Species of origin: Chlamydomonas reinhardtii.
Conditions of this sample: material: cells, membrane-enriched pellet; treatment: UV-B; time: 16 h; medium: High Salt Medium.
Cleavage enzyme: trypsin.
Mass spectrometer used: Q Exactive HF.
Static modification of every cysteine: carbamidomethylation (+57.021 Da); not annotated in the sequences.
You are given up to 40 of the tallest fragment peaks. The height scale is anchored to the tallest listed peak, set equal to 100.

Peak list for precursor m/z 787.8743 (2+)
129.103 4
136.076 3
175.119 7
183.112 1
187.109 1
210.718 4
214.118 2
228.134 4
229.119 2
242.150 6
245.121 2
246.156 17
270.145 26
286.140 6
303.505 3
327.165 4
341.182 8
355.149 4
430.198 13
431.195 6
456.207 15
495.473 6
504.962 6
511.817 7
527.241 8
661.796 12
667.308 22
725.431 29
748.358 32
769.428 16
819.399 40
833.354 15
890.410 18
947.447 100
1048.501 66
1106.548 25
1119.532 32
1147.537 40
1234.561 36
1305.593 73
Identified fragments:
175.119	y1
246.156	y2
748.358	y8
819.399	y9
947.447	y11
1048.501	y12
1119.532	y13
1234.561	y14
1305.593	y15
270.145	b3
341.182	b4
456.207	b5
527.241	b6
667.308	b8-H2O
242.150	a3
214.118	internal AAA
286.140	internal VAD
Matches:
- [+27.9949]-AAVADATGAASSAAADAR: 0.80
Neutral mass: 1573.734 Da